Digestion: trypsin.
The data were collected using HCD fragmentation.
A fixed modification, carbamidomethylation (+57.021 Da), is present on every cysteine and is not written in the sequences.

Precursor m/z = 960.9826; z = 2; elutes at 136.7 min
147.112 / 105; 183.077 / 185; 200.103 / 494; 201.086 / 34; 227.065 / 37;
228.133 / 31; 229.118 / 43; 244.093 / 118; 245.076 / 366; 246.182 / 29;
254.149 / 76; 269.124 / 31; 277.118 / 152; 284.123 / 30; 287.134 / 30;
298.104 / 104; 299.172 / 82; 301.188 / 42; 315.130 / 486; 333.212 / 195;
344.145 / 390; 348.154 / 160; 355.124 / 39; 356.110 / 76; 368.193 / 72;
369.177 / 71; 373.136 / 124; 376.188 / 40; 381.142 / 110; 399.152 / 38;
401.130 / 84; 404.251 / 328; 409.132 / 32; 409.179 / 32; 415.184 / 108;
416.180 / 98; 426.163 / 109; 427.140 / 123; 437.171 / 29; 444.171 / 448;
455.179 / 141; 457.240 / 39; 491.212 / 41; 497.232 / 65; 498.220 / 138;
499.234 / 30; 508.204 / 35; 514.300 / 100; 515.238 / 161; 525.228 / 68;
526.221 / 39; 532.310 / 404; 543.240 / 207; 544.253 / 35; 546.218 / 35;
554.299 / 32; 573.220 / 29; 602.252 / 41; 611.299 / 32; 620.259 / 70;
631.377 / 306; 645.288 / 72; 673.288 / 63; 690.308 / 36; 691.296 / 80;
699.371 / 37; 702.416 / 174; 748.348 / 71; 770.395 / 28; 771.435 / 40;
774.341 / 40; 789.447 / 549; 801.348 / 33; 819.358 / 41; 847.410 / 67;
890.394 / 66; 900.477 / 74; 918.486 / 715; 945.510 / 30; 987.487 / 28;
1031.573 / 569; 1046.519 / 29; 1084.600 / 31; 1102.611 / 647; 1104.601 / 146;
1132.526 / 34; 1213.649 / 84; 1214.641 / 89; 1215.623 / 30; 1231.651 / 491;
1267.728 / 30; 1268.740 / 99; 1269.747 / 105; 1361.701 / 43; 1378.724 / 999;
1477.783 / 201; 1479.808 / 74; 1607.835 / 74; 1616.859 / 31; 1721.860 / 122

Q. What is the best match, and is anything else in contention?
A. AQDEVFEALESAVQASVK
Conf.: very strong

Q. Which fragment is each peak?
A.
* 147.11 = y1
* 246.18 = y2
* 333.21 = y3
* 404.25 = y4
* 532.31 = y5
* 631.38 = y6
* 702.42 = y7
* 789.45 = y8
* 918.49 = y9
* 1031.57 = y10
* 1102.61 = y11
* 1231.65 = y12
* 1378.72 = y13
* 1477.78 = y14
* 1721.86 = y16
* 200.10 = b2
* 315.13 = b3
* 444.17 = b4
* 543.24 = b5
* 690.31 = b6
* 819.36 = b7
* 890.39 = b8
* 1132.53 = b10
* 514.30 = y5-H2O
* 771.44 = y8-H2O
* 900.48 = y9-H2O
* 1084.60 = y11-H2O
* 1213.65 = y12-H2O
* 1214.64 = y12-NH3
* 1361.70 = y13-NH3
* 183.08 = b2-NH3
* 298.10 = b3-NH3
* 426.16 = b4-H2O
* 427.14 = b4-NH3
* 525.23 = b5-H2O
* 526.22 = b5-NH3
* 673.29 = b6-NH3
* 801.35 = b7-H2O
* 287.13 = a3
* 416.18 = a4
* 201.09 = int. EA
* 227.07 = int. DE-H2O
* 228.13 = int. VQ
* 229.12 = int. EV
* 244.09 = int. QD
* 245.08 = int. DE
* 277.12 = int. FE
* 299.17 = int. AVQ
* 344.15 = int. DEV
* 348.15 = int. FEA
* 355.12 = int. QDE-H2O
* 373.14 = int. QDE
* 376.19 = int. EVF
* 491.21 = int. DEVF

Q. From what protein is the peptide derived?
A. Putative phosphoenolpyruvate carboxylase (Bd1052, Q6MP17, Bdellovibrio bacteriovorus), residues 55 to 72.

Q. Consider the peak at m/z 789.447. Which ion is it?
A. The peak at m/z 789.447 is assigned to y8, which represents the last 8 residues (SAVQASVK), charge 1+.

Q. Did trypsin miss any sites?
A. No, none.

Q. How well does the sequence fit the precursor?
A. Since the calculated m/z is 960.9811, the error works out to +1.6 ppm.